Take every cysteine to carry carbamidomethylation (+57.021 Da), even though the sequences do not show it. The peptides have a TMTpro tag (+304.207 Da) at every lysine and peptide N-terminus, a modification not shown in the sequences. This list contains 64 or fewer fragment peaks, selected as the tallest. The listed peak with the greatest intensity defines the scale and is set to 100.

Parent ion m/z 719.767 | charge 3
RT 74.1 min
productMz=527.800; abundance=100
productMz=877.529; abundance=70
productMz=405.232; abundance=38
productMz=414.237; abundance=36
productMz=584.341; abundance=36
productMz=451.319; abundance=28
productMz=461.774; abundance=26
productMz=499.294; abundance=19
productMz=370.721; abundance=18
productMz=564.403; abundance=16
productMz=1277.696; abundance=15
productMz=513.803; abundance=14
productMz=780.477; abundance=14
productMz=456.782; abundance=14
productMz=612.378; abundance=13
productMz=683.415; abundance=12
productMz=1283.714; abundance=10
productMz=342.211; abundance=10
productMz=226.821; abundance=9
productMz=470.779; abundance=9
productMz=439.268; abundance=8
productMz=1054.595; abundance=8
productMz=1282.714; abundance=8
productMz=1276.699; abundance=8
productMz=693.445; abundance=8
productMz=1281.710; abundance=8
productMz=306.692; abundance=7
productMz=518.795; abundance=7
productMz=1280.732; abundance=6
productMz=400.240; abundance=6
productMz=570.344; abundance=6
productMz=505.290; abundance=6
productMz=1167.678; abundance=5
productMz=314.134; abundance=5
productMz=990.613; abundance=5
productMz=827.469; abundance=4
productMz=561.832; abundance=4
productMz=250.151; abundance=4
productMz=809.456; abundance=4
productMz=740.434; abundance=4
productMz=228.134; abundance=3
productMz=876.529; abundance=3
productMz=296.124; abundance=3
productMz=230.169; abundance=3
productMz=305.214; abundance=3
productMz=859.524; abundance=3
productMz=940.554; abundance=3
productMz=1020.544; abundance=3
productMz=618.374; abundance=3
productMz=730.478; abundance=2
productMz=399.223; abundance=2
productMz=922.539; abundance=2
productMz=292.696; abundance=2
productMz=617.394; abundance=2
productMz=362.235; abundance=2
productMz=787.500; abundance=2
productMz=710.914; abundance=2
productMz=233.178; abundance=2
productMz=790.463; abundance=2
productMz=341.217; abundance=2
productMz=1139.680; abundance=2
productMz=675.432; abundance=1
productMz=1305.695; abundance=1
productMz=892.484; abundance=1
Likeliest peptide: GHIAGSINLLPSEIK, 99%
Monoisotopic mass: 2156.2814 Da
Cleavages seen: 14 of 14
Residues the ladder does not order: none
Identified fragments:
m/z 228.134: IN internal
m/z 250.151: b2++
m/z 296.124: PSE-H2O internal
m/z 305.214: tag ion
m/z 306.692: b3++
m/z 314.134: PSE internal
m/z 341.217: INL internal
m/z 342.211: b4++
m/z 362.235: b1
m/z 370.721: b5++
m/z 405.232: b6-H2O++
m/z 414.237: b6++
m/z 439.268: y5++
m/z 451.319: y1
m/z 461.774: b7-H2O++
m/z 470.779: b7++
m/z 499.294: b2
m/z 518.795: b8-H2O++
m/z 527.800: b8++
m/z 564.403: y2
m/z 584.341: b9++
m/z 612.378: b3
m/z 675.432: y3-H2O
m/z 683.415: b4
m/z 693.445: y3
m/z 740.434: b5
m/z 780.477: y4
m/z 809.456: b6-H2O
m/z 827.469: b6
m/z 859.524: y5-H2O
m/z 877.529: y5
m/z 922.539: b7-H2O
m/z 940.554: b7
m/z 990.613: y6
m/z 1054.595: b8
m/z 1139.680: a9
m/z 1167.678: b9

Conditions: Proteins were digested with trypsin. Data were collected on Orbitrap Fusion Lumos.